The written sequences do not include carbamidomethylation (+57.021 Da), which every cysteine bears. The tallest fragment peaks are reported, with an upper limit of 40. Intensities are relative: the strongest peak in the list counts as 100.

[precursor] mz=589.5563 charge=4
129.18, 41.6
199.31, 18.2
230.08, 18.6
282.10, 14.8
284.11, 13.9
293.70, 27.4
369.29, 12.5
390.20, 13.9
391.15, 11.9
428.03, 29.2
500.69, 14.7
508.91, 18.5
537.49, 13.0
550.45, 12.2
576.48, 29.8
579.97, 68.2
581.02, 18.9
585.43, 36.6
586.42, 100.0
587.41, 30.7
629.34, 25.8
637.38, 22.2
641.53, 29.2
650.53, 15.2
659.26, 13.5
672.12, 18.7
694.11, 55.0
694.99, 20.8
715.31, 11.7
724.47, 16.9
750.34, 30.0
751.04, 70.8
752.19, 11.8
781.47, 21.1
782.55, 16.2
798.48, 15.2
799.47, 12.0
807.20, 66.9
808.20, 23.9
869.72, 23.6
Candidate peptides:
1. [Carbamyl]-DAIKFPDMIHAFKPDPVTNR	75%
2. something unlisted	25%
Measured neutral mass: 2354.196 Da
Peaks accounted for: 390.20 (y3 +TNR), 586.42 (y5 +PV), 293.70 (y5²⁺), 798.48 (y7 +PD), 641.53 (y11²⁺), 869.72 (y15²⁺), 579.97 (y15³⁺), 629.34 (y16³⁺ +F), 230.08 (b2 +[Carbamyl]-DA), 781.47 (y7-NH3), 715.31 (b6 or b12²⁺), 585.43 (p-H2O⁴⁺), 587.41 (y5 13C)

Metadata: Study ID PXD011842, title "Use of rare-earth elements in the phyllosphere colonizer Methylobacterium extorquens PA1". The specimen is from Methylorubrum extorquens PA1. The sample: strain: PA1; material: bacterial cells. Protein cleavage by trypsin. The spectra come from Orbitrap Fusion, and fragmentation was by HCD. Fragment masses are of low resolution, good to about 0.5 m/z.